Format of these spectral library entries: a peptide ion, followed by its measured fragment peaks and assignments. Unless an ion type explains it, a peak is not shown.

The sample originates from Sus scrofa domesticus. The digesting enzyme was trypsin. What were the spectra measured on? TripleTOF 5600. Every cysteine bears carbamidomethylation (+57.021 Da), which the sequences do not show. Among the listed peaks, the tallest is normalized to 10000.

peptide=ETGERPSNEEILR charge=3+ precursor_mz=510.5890
175.118 (641) [y1];
185.092 (961) [internal PS];
203.102 (961) [a2];
213.089 (2197) [b2-18];
288.202 (5039) [y2];
401.289 (4519) [y3];
479.250 (1603) [y8^2];
491.716 (1282) [b9-18^2];
530.329 (5835) [y4];
555.256 (6548) [b5-18];
621.826 (1282) [y10^2];
641.830 (1282) [y11-17^2];
659.372 (3845) [y5];
691.854 (961) [y12-18^2];
739.331 (1605) [b7-18];
853.374 (4602) [b8-18];
854.361 (1603) [b8-17];
860.457 (1603) [y7];
982.427 (1624) [b9-18];
1113.612 (1667) [y9];
1299.665 (10000) [y11];
1529.750 (1621) [precursor]
Confidence: almost certain

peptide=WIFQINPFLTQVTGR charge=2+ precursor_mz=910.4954
120.080 (370) [immonium F];
159.091 (255) [immonium W];
228.135 (247) [internal IN];
272.176 (3725) [a2];
276.134 (1725) [internal FQ];
300.172 (2233) [b2];
333.189 (548) [y3];
389.220 (962) [internal IFQ];
432.258 (363) [y4];
447.240 (727) [b3];
503.263 (312) [internal FQIN];
547.301 (259) [a4];
558.270 (305) [b4-17];
560.313 (541) [y5];
575.297 (1167) [b4];
660.387 (378) [a5];
661.363 (1557) [y6];
688.382 (712) [b5];
760.916 (341) [y13^2];
774.448 (920) [y7];
785.396 (279) [b6-17];
802.428 (556) [b6];
921.514 (742) [y8];
1001.539 (387) [y9-17];
1018.568 (10000) [y9];
1115.583 (376) [y10-17];
1132.611 (9383) [y10];
1245.695 (4869) [y11];
1355.747 (283) [y12-18];
1356.729 (449) [y12-17];
1373.754 (2264) [y12]
Confidence: almost certain